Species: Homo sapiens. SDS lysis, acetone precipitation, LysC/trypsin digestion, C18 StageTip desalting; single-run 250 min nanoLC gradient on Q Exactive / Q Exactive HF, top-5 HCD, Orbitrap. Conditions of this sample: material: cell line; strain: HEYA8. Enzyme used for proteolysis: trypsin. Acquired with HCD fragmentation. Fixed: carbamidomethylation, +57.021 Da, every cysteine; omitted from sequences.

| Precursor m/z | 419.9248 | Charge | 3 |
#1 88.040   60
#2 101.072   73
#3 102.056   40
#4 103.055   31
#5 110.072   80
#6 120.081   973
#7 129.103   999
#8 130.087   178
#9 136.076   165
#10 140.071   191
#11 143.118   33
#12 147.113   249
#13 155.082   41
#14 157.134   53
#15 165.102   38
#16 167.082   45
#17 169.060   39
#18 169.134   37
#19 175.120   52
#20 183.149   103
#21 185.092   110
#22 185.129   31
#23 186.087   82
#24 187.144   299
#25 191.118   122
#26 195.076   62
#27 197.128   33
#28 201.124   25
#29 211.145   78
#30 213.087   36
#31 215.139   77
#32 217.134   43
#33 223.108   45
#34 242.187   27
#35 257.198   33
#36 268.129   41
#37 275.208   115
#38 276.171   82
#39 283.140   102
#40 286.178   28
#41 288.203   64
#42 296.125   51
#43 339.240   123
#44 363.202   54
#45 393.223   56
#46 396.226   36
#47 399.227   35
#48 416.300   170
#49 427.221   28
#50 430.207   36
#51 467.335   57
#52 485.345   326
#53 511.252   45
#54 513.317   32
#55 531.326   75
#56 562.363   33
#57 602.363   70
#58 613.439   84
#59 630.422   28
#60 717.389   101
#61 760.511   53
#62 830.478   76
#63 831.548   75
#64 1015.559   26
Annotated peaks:
m/z 101.072: imm. Q
m/z 120.081: imm. F
m/z 129.103: y1-H2O
m/z 130.087: y1-NH3
m/z 147.113: y1
m/z 185.092: a2
m/z 195.076: b2-H2O
m/z 213.087: b2
m/z 257.198: y2-H2O
m/z 275.208: y2
m/z 286.178: int. TLA
m/z 296.125: b3-H2O
m/z 339.240: int. KPI
m/z 399.227: a4
m/z 427.221: b4
m/z 467.335: y4-H2O
m/z 485.345: y4
m/z 613.439: y5
m/z 760.511: y6
m/z 831.548: y7
Proposed sequence: [Gln->pyro-Glu]-QTTLAFKPIKK - 0.99
Calculated mass: 1256.7493 Da; Error: +2.6 ppm; Share of listed intensity explained: 55%; Bonds covered: 7 of 10; Order taken from the database: Q1-T2, T3-L4, P8-I9